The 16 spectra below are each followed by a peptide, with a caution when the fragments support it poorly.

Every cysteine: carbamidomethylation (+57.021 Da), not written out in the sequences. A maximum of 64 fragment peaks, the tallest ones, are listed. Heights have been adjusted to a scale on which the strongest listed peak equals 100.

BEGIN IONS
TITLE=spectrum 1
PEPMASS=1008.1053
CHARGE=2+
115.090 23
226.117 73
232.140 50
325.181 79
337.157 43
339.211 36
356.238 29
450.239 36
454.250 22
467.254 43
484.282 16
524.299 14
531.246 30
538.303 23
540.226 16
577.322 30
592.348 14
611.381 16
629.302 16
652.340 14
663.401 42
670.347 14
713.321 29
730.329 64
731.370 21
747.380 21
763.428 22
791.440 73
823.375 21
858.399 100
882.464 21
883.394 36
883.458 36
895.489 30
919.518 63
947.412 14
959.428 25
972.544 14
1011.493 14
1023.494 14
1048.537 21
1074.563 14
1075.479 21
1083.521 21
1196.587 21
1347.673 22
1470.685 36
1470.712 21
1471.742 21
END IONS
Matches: no confident match
Precursor neutral mass: 2014.196 Da

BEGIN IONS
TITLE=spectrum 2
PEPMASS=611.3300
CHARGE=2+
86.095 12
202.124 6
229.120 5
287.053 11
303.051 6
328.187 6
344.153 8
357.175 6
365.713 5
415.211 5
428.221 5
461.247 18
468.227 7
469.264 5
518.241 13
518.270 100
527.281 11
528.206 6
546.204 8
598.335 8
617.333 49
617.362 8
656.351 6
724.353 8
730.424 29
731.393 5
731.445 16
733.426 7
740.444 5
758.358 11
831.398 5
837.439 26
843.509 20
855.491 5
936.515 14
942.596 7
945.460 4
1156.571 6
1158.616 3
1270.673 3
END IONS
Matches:
#1 DLGASEFTILR, fair
Precursor neutral mass: 1220.645 Da
Labelled peaks: y8 936.515, b2 229.120, b4 357.175, imm L/I 86.095

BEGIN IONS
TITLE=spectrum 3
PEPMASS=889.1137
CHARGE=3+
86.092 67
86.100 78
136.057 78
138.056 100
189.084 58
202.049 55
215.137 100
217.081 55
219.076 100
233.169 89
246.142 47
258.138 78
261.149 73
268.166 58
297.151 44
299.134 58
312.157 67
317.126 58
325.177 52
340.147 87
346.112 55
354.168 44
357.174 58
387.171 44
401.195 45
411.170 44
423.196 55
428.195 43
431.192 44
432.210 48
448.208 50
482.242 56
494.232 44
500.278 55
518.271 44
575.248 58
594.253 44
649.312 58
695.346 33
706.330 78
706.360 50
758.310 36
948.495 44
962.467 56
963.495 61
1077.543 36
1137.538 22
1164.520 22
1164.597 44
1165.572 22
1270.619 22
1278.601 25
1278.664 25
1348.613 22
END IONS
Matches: unidentified
Precursor neutral mass: 2664.319 Da

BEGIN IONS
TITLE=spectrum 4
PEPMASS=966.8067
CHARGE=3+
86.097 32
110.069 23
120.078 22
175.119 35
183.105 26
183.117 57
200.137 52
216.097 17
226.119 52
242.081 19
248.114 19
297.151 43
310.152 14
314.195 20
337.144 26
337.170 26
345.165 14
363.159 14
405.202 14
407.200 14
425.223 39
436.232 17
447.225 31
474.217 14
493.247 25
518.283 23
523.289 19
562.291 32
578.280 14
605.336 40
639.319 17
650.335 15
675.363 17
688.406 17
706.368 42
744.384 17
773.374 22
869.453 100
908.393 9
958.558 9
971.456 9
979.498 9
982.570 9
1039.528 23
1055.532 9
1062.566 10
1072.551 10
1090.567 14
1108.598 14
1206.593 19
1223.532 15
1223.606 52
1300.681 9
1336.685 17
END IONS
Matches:
#1 QVPQAQHISLTNFLDS[Phospho]GLYTSLTER, good
Formula: C124H197N34O44P
Protein: PTS system mannitol-specific EIICBA component (mtlA, P00550)
Organism: Escherichia coli
Precursor neutral mass: 2897.398 Da
Order taken from the database: Q1-Q4, A5-S16, G17-L18, S21-L22, T23-E24
Labelled peaks: y1 175.119, y3 405.202, y5 605.336, y6 706.368, y7 869.453, y9 1039.528, y21^2 1223.606, y12-H3PO4 1336.685, b12-NH3 1300.681, b12-H2O^2 650.335, a2 200.137, imm L/I 86.097, imm H 110.069, imm F 120.078

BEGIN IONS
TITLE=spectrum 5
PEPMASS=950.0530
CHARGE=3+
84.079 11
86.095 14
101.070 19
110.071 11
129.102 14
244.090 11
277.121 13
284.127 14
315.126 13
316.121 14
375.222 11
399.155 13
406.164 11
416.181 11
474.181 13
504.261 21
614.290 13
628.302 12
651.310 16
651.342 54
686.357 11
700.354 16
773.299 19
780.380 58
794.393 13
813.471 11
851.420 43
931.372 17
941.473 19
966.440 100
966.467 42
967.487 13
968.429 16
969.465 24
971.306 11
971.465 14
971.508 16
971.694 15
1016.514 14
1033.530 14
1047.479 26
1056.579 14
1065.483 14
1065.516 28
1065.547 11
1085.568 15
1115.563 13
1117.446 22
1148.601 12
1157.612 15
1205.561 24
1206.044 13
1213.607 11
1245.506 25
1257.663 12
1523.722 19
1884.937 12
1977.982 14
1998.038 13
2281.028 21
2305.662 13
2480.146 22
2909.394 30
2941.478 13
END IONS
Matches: no reliable match
Precursor neutral mass: 2847.137 Da

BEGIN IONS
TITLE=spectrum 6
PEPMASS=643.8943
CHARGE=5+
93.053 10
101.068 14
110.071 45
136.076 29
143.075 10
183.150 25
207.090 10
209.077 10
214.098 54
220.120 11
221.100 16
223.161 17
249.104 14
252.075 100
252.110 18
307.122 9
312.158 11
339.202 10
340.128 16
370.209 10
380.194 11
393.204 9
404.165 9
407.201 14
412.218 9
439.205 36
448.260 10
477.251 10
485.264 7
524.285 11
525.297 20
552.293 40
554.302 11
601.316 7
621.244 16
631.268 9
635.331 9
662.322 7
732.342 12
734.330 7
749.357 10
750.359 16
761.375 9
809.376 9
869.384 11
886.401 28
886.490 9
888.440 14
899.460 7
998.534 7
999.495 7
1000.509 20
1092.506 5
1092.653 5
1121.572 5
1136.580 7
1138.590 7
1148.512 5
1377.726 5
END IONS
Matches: no peptide assigned
Precursor neutral mass: 3214.435 Da

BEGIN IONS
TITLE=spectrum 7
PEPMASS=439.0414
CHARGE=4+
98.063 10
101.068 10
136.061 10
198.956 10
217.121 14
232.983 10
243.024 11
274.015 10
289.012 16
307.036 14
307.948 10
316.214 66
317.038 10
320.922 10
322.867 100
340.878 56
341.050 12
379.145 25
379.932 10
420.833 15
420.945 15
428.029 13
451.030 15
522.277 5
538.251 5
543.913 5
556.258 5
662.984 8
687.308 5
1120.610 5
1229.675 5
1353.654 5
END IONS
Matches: unassigned
Precursor neutral mass: 1752.136 Da

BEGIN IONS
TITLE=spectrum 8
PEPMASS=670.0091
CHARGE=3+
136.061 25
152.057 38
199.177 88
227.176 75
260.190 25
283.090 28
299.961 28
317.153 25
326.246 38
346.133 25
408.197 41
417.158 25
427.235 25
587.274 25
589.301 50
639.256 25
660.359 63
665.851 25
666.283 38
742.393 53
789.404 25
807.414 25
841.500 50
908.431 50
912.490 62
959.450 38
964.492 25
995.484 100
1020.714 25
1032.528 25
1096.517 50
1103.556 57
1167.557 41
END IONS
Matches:
#1 IIVACGGAVATSTM[Oxidation]AAEEIK, good
Formula: C84H146N22O30S2
Protein: PTS system galactitol-specific EIIB component (gatB, P0A436)
Organism: Escherichia coli
Precursor neutral mass: 2007.005 Da
Order taken from the database: A4-A8, T13-M14, A15-K20
Labelled peaks: y6 660.359, y8 908.431, y9 995.484, y10 1096.517, y11 1167.557, b2 227.176, b3 326.246, b8 742.393, b10 912.490, y10-CH4SO 1032.528, y11-CH4SO 1103.556, a2 199.177

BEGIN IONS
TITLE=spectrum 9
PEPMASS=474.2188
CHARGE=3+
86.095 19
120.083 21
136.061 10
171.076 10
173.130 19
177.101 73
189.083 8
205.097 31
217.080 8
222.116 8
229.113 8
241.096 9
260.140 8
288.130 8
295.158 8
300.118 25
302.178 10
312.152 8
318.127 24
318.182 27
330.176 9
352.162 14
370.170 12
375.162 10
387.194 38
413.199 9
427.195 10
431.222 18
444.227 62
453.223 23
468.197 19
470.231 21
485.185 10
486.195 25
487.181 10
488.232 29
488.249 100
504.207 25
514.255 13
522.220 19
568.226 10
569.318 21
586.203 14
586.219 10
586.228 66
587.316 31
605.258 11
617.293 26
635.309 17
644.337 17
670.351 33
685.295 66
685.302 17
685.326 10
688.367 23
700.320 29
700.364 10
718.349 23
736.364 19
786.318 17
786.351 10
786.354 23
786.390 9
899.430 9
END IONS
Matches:
#1 GFTSEITVTS[Phospho]NGK, firm
Formula: C57H94N15O25P
Protein: Phosphocarrier protein HPr (ptsH, P0AA06)
Organism: Escherichia coli
Precursor neutral mass: 1419.635 Da
Order taken from the database: G1-F2, T3-E5, N11-K13
Labelled peaks: y3 318.182, y4 485.185, y5 586.219, y6 685.295, y7 786.351, y8 899.430, b2 205.097, b5 522.220, b6 635.309, b7 736.364, y4-H3PO4 387.194, y5-H3PO4 488.249, y5-H2O 568.226, y6-H3PO4 587.316, y7-H3PO4 688.367, b3-H2O 288.130, b4-H2O 375.162, b5-H2O 504.207, b6-H2O 617.293, b7-H2O 718.349, a2 177.101, imm L/I 86.095, imm F 120.083

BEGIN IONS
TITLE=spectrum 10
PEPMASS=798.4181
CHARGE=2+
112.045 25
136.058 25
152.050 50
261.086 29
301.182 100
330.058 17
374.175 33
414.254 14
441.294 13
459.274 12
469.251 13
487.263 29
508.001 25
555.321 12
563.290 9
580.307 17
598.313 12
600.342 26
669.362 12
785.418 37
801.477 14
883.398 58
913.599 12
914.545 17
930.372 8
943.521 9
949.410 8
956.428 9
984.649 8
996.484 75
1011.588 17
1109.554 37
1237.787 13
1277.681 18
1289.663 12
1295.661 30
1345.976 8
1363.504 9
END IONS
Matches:
#1 MELLLLSNS[Phospho]TLPGK, tentative
#2 MELLLLSNST[Phospho]LPGK, speculative
#3 MELLLLS[Phospho]NSTLPGK, speculative
Protein: Peptidase E (pepE, P0A7C7)
Organism: Escherichia coli
Precursor neutral mass: 1594.822 Da
Labelled peaks for the first candidate: y3 301.182, y8 883.398, y9 996.484, y10 1109.554, b2 261.086, b3 374.175, b4 487.263, b5 600.342, y8-H3PO4 785.418, y10-H3PO4 1011.588, b4-H2O 469.251

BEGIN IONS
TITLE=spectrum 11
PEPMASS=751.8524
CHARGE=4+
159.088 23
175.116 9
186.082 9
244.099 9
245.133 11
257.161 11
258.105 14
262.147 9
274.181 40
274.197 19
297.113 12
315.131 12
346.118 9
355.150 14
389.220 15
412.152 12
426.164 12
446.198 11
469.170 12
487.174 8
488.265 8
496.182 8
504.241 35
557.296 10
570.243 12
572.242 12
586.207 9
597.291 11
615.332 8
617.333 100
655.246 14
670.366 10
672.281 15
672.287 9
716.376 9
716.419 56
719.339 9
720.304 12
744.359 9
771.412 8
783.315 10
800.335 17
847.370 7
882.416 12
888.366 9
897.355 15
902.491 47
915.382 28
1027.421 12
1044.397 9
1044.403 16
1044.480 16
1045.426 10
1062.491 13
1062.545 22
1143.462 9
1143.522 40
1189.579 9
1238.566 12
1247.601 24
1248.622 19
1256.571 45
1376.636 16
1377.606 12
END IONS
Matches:
#1 QGDQGWQDEVLMIQEGQCWVIDDVR, firm
Formula: C128H194N36O44S2
Protein: Uncharacterized lipoprotein YbjP (ybjP, P75818)
Organism: Escherichia coli
Precursor neutral mass: 3003.380 Da
Order taken from the database: Q1-W6, M12-Q14, G16-Q17, W19-V20, D23-V24
Labelled peaks: y1 175.116, y3 389.220, y4 504.241, y5 617.333, y7 902.491, y8 1062.491, y10 1247.601, y11 1376.636, b6 672.281, b7 800.335, b8 915.382, b9 1044.403, b10 1143.462, b11 1256.571, y2-NH3 257.161, y8-H2O 1044.480, b4-NH3 412.152, b5-NH3 469.170, b6-NH3 655.246, b7-NH3 783.315, b8-H2O 897.355, b11-H2O 1238.566, int(LM) 245.133, int(QEG) 315.131, int(GQC) 346.118

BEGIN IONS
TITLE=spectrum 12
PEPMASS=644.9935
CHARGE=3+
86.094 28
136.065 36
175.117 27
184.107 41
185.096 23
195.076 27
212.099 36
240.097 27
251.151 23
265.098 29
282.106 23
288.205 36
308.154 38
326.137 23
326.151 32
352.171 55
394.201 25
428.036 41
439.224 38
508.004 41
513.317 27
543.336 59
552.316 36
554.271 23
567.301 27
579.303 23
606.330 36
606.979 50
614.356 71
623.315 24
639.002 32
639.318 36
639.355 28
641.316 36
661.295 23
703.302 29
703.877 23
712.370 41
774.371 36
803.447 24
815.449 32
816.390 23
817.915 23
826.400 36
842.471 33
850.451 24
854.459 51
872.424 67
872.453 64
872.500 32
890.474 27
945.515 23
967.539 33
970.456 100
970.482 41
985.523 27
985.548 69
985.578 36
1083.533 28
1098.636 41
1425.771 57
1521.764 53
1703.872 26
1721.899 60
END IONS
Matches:
#1 NPSISTHLLGSNASS[Phospho]VIR, fair
#2 NPSISTHLLGSNAS[Phospho]SVIR, speculative
Protein: Universal stress protein G (uspG, Q8XBT3)
Organism: Escherichia coli
Precursor neutral mass: 1931.959 Da
Labelled peaks for the first candidate: y1 175.117, y2 288.205, y4 554.271, y5 641.316, y7 826.400, y9 970.456, y10 1083.533, y14 1521.764, y15^2 817.915, y16 1721.899, y17^3 606.979, b8 850.451, y5-H3PO4 543.336, y6-H3PO4 614.356, y8-H3PO4 815.449, y9-H3PO4 872.453, y10-H3PO4 985.548, y11-H3PO4 1098.636, y16-H2O 1703.872, b2-NH3 195.076, b3-NH3 282.106, b9-H2O 945.515, a2 184.107, precursor-H2O^3 639.002, precursor-NH3^3 639.318, int(STH) 326.151, int(PSISTH) 623.315, imm L/I 86.094

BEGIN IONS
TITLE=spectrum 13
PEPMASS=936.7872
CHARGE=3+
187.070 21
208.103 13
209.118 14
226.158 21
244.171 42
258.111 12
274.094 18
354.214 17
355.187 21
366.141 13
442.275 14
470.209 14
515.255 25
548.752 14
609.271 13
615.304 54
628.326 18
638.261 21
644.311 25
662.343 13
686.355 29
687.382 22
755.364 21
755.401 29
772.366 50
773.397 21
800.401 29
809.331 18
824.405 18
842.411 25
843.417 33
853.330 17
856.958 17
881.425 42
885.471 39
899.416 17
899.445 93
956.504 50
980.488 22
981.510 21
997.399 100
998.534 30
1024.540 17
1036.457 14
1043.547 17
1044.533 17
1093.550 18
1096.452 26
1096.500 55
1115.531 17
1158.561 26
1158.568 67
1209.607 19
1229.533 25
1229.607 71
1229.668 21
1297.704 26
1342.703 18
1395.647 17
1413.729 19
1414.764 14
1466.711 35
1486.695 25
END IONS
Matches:
#1 LTHYEQLASDALAGEIVGS[Phospho]SAGGEQPK, tentative
#2 LTHYEQLASDALAGEIVGSS[Phospho]AGGEQPK, tentative
Protein: Toxin YjjJ (yjjJ, P39410)
Organism: Escherichia coli
Precursor neutral mass: 2807.340 Da
Labelled peaks for the first candidate: y2 244.171, y6 615.304, y7 686.355, y8 773.397, y10 997.399, y11 1096.452, y11^2 548.752, y14 1395.647, b4 515.255, b5 644.311, b6 772.366, b8 956.504, b10 1158.561, b11 1229.607, b13 1413.729, b15^2 800.401, y2-H2O 226.158, y3-H2O 354.214, y8-H2O 755.364, y9-H3PO4 842.411, y10-H3PO4 899.416, int(AGE) 258.111

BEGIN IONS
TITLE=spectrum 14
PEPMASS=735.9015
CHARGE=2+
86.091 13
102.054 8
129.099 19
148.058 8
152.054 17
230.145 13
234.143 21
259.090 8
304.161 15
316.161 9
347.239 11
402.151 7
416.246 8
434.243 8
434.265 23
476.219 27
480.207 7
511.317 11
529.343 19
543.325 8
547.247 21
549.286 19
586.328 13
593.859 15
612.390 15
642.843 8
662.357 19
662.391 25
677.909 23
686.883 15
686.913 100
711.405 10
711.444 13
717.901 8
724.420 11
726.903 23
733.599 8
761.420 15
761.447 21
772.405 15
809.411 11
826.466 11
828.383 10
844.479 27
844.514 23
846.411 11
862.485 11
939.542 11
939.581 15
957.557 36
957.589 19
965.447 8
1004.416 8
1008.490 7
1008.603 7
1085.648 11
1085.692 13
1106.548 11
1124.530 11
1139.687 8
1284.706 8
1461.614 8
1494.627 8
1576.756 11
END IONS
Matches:
#1 VSTKLT[Phospho]VLDSLSK, firm
Formula: C61H112N15O24P
Protein: Phosphoglycerate kinase (pgk, Q8XD03)
Organism: Escherichia coli
Precursor neutral mass: 1469.788 Da
Order taken from the database: V1-S2, T3-K4, S10-L11, S12-K13
Labelled peaks: y2 234.143, y4 434.265, y5 549.286, y7 761.447, y11 1284.706, y11^2 642.843, b4 416.246, b5 529.343, b7 809.411, y8-H3PO4 844.479, y9-H3PO4 957.557, y10-H3PO4 1085.648, y10-H3PO4^2 543.325, y11-H3PO4^2 593.859, b5-H2O 511.317, b7-H3PO4 711.444, b9-H3PO4 939.542, b10-H2O 1106.548, b11-H3PO4 1139.687, precursor-H3PO4^2 686.913, precursor-H2O^2 726.903

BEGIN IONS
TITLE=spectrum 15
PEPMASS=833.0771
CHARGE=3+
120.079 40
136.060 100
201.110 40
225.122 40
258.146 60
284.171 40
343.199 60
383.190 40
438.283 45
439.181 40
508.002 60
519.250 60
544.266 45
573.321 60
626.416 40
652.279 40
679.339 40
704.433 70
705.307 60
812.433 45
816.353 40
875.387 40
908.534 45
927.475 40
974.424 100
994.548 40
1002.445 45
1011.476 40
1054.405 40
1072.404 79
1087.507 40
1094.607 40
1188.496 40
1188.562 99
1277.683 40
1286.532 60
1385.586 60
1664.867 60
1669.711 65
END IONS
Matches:
#1 LQTLGLTQGTVVTIS[Phospho]AEGEDEQK, good
Formula: C102H174N27O43P
Protein: Phosphocarrier protein HPr (ptsH, P0AA06)
Organism: Escherichia coli
Precursor neutral mass: 2496.209 Da
Order taken from the database: L1-T3, L4-V11, T13-I14, S15-E17, G18-E19, D20-K23
Labelled peaks: y4 519.250, y6 705.307, y9 1072.404, y11 1286.532, y12 1385.586, b3 343.199, y2-NH3 258.146, y7-H2O 816.353, y9-H3PO4 974.424, y10-H3PO4 1087.507, y11-H3PO4 1188.562, b2-NH3 225.122, b4-H2O 438.283, b11-H2O 1094.607

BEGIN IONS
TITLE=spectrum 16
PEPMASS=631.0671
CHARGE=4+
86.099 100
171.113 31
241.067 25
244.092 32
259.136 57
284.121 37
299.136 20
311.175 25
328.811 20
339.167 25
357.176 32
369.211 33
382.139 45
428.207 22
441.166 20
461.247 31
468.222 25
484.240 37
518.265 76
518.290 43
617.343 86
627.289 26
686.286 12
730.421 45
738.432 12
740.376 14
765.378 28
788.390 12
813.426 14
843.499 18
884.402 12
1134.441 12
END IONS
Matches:
#1 VALQDAGLS[Phospho]VSDIDDVILVGGQTR, tentative
#2 VALQDAGLSVS[Phospho]DIDDVILVGGQTR, tentative
Protein: Chaperone protein DnaK (dnaK, P0A6Z0)
Organism: Escherichia coli
Precursor neutral mass: 2520.239 Da
Labelled peaks for the first candidate: y4 461.247, y5 518.265, y6 617.343, y7 730.421, y8 843.499, b2 171.113, y2-NH3 259.136, int(QD) 244.092, int(LQD) 357.176, imm L/I 86.099

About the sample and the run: Organism(s): Escherichia coli. enzyme=trypsin. Measured on TripleTOF 5600.